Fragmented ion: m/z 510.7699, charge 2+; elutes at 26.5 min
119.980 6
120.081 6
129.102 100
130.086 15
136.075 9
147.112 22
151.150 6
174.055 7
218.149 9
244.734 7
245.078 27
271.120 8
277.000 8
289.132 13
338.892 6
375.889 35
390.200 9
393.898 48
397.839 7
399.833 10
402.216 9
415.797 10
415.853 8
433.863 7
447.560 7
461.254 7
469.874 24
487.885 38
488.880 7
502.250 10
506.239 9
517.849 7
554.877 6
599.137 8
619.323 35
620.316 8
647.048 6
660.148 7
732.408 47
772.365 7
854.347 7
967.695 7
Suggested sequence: C[+57.0215]KLIC[+57.0215]QAK - 0.99
Modifications: carbamidomethylation on C1 and carbamidomethylation on C5
Precursor mass error: -0.4 ppm
Bonds covered: 5 of 7
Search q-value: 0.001
Protein: Peptidase M12B domain-containing protein (ADAMTS1, A0ABI7Y8T2)
Residues: 661-668
Protein's organism: Felis catus
Order not fixed by the main ion series: C1-K2, C5-Q6
Assignments:
119.980 6 ?
120.081 6 ?
129.102 100 y1-18
130.086 15 y1-17
136.075 9 ?
147.112 22 y1
151.150 6 ?
174.055 7 ?
218.149 9 y2
244.734 7 ?
245.078 27 ?
271.120 8 b2-18
277.000 8 ?
289.132 13 b2
338.892 6 ?
375.889 35 ?
390.200 9 ?
393.898 48 ?
397.839 7 ?
399.833 10 ?
402.216 9 b3
415.797 10 ?
415.853 8 ?
433.863 7 ?
447.560 7 ?
461.254 7 ?
469.874 24 ?
487.885 38 ?
488.880 7 ?
502.250 10 prec-17^2+
506.239 9 y4
517.849 7 ?
554.877 6 ?
599.137 8 ?
619.323 35 y5
620.316 8 ?
647.048 6 ?
660.148 7 ?
732.408 47 y6
772.365 7 ?
854.347 7 ?
967.695 7 ?

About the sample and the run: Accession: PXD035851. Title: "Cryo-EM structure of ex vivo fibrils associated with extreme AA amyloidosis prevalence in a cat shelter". The material is from Felis catus. The sample: strain: domestic short hair; material: kidney; health: AA amyloidosis with renal failure; setting: animal shelter. Proteolytic enzyme: trypsin. Mass spectrometer: Q Exactive. Fragmentation method: HCD.